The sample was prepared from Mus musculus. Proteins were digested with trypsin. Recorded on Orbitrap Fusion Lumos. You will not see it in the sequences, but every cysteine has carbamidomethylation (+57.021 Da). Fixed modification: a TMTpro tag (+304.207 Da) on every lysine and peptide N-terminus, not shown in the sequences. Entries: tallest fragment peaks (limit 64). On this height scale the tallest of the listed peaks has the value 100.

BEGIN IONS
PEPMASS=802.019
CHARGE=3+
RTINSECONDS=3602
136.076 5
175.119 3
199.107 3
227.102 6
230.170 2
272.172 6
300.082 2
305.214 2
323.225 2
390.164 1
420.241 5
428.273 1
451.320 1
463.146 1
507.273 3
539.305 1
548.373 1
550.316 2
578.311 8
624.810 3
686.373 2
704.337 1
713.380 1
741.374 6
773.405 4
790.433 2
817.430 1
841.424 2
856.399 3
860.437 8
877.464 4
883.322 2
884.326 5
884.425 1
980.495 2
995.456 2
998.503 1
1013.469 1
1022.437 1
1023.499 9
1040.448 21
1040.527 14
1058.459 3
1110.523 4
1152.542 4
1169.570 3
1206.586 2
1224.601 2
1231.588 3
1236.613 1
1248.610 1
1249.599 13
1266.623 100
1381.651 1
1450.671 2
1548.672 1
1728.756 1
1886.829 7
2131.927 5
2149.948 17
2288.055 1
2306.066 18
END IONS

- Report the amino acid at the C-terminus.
  Arginine [R].

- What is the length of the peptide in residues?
  The peptide is 17 residues long.

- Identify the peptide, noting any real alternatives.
  DSAYDS(ph)DPEYSSFQRPR
Posterior probability: 99%

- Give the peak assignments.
  136.076 imm Y
175.119 y1
199.107 int. PE-CO
227.102 int. PE
272.172 y2
305.214 cleaved tag
390.164 int. PEY
420.241 b1
428.273 y3
507.273 b2
539.305 y4-NH3
550.316 a3
578.311 b3
624.810 y10-H2O++
686.373 y5-NH3
713.380 a4
741.374 b4
773.405 y6-NH3
790.433 y6
856.399 b5
860.437 y7-NH3
877.464 y7
1023.499 y8-NH3
1040.448 b7-H3PO4
1040.527 y8
1152.542 y9-NH3
1169.570 y9
1248.610 y10-H2O
1249.599 y10-NH3
1266.623 y10
1381.651 y11
1450.671 y12-H3PO4
1728.756 y14-H3PO4
1886.829 y16-H3PO4

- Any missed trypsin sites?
  No site was missed.

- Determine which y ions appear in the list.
  y1, y2, y3, y6, y7, y8, y9, y10 and y11.

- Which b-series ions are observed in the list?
  b1, b2, b3, b4 and b5.

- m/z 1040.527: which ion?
  It is y8 at m/z 1040.527: the last 8 residues (YSSFQRPR), charge 1+.